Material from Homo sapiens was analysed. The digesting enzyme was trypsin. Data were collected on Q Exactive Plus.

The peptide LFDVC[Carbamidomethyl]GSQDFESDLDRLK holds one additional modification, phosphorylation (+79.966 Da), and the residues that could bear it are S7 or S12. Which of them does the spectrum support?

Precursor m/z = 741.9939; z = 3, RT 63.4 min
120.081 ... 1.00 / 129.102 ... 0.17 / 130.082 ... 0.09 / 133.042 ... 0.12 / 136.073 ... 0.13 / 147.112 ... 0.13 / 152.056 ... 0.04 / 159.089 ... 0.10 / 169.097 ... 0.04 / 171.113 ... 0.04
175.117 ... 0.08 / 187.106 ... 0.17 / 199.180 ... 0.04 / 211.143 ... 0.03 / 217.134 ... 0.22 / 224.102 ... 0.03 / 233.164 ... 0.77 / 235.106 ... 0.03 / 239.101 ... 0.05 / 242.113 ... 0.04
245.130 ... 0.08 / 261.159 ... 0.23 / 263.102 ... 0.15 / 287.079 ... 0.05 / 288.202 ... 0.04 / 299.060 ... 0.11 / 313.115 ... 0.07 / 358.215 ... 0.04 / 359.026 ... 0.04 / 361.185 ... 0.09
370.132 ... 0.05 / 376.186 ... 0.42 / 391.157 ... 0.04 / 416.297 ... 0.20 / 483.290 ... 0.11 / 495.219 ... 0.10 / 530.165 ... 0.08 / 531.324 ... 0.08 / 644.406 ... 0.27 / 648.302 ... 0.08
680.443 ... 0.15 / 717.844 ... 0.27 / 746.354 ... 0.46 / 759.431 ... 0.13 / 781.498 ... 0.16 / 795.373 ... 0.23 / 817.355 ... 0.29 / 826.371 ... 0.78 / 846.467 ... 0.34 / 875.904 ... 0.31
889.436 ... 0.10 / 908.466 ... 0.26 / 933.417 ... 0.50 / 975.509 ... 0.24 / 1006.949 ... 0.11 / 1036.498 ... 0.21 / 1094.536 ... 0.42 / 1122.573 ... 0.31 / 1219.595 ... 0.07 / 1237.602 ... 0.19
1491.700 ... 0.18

The answer is S7, corresponding to LFDVC[Carbamidomethyl]GS[Phospho]QDFESDLDRLK. A modification at S7 accounts for y7 at 846.467, y8 at 975.509 and y9 at 1122.573, whereas one at S12 does not.

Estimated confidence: 99%
Identified fragments:
- imm. F, 120.081
- y14-98(2+), 826.371
- a2, 233.164
- y16-98(2+), 933.417
- y13-98(2+), 746.354
- b3, 376.186
- y7, 846.467
- y15-98(2+), 875.904
- y9, 1122.573
- y5, 644.406
- y12-98(2+), 717.844
- y8, 975.509
- b2, 261.159
- y3, 416.297
- y10, 1237.602
- y13-98, 1491.700
- y1-18, 129.102
- internal FD, 263.102
- y1, 147.112
- y6, 759.431
- imm. C(cam), 133.042
- y17-98(2+), 1006.949
- y4, 531.324
- y10-18, 1219.595
- internal FD-28, 235.106